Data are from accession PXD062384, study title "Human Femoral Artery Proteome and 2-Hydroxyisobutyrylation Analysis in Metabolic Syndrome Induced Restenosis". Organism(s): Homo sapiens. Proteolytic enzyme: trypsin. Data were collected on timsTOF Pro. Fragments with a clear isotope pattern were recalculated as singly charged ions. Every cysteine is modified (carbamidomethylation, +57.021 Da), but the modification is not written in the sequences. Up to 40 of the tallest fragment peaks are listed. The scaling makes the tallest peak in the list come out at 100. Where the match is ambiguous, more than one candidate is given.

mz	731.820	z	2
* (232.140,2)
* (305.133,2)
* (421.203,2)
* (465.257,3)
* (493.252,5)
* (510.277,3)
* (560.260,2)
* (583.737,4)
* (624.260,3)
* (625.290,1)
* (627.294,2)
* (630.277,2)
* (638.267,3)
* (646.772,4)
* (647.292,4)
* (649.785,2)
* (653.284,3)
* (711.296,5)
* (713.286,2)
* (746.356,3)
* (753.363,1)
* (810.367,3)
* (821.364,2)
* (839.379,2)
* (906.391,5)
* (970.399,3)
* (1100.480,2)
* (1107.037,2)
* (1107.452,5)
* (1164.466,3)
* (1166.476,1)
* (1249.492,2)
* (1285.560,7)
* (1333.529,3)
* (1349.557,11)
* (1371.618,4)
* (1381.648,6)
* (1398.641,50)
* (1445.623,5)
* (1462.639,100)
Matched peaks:
232.140,y2
624.260,y6
711.296,y7
810.367,y8
970.399,y9
1107.452,y10
1164.466,y11
646.772,y12^2
1349.557,y13
493.252,b5
653.284,b6
839.379,b8
1100.480,b11
560.260,y6-CH4SO
647.292,y7-CH4SO
906.391,y9-CH4SO
638.267,y12-NH3^2
1285.560,y13-CH4SO
821.364,b8-H2O
465.257,a5
625.290,a6
1462.639,parent
First choice: IGQGHCVSGM[+15.9949]GMGR
Assignment confidence: 0.65
Alternative assignments: IGQGHCVSGMGM[+15.9949]GR, probability 0.35
Protein: Fibrillin-1 (FBN1, P35555) | Location: 2681-2694 | Organism: Homo sapiens | Measured neutral mass: 1461.625 Da